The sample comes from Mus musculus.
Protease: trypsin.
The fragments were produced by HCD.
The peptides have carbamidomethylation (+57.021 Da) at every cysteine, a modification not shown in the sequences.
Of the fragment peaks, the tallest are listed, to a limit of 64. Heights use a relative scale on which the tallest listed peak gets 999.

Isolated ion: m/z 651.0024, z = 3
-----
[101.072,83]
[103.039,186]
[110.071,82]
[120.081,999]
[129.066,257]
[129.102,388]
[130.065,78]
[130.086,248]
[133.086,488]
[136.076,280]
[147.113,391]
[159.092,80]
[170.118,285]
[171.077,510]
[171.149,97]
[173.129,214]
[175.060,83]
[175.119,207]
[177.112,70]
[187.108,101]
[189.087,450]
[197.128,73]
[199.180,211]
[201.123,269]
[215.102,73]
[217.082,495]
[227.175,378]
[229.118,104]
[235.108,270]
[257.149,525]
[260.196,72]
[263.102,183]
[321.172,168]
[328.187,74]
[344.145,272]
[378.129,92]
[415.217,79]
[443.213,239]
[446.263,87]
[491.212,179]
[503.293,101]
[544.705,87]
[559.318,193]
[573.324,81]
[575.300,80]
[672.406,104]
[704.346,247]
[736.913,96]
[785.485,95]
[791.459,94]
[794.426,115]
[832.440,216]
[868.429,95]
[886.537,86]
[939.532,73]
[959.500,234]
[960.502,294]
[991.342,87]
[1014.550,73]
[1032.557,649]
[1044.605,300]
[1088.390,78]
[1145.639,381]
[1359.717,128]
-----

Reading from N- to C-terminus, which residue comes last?
Lysine, i.e. K.

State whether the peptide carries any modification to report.
None to report.

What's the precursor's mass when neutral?
The value is 1949.985 Da, the product of (m/z − 1.00728) and 3.

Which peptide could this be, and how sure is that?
{"TDFDLDVISLKEEGLEK": 0.99}

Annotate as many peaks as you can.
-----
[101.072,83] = ?
[103.039,186] = ?
[110.071,82] = ?
[120.081,999] = Imm-F
[129.066,257] = ?
[129.102,388] = y1-H2O
[130.065,78] = ?
[130.086,248] = y1-NH3
[133.086,488] = ?
[136.076,280] = ?
[147.113,391] = y1
[159.092,80] = ?
[170.118,285] = ?
[171.077,510] = ?
[171.149,97] = ?
[173.129,214] = ?
[175.060,83] = ?
[175.119,207] = ?
[177.112,70] = ?
[187.108,101] = ?
[189.087,450] = a2
[197.128,73] = ?
[199.180,211] = ?
[201.123,269] = ?
[215.102,73] = ?
[217.082,495] = b2
[227.175,378] = ?
[229.118,104] = ?
[235.108,270] = ?
[257.149,525] = ?
[260.196,72] = ?
[263.102,183] = ?
[321.172,168] = ?
[328.187,74] = internal-LDV
[344.145,272] = internal-DLD
[378.129,92] = internal-DFD
[415.217,79] = internal-DVIS
[443.213,239] = internal-DLDV
[446.263,87] = y4
[491.212,179] = internal-DFDL
[503.293,101] = ?
[544.705,87] = ?
[559.318,193] = ?
[573.324,81] = y10^2
[575.300,80] = y5
[672.406,104] = ?
[704.346,247] = y6
[736.913,96] = y13^2
[785.485,95] = ?
[791.459,94] = ?
[794.426,115] = y14^2
[832.440,216] = y7
[868.429,95] = ?
[886.537,86] = ?
[939.532,73] = ?
[959.500,234] = ?
[960.502,294] = ?
[991.342,87] = ?
[1014.550,73] = y9-H2O
[1032.557,649] = y9
[1044.605,300] = ?
[1088.390,78] = ?
[1145.639,381] = y10
[1359.717,128] = ?
-----

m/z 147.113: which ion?
The signal at m/z 147.113 is annotated y1: the last residue (K), charge 1+.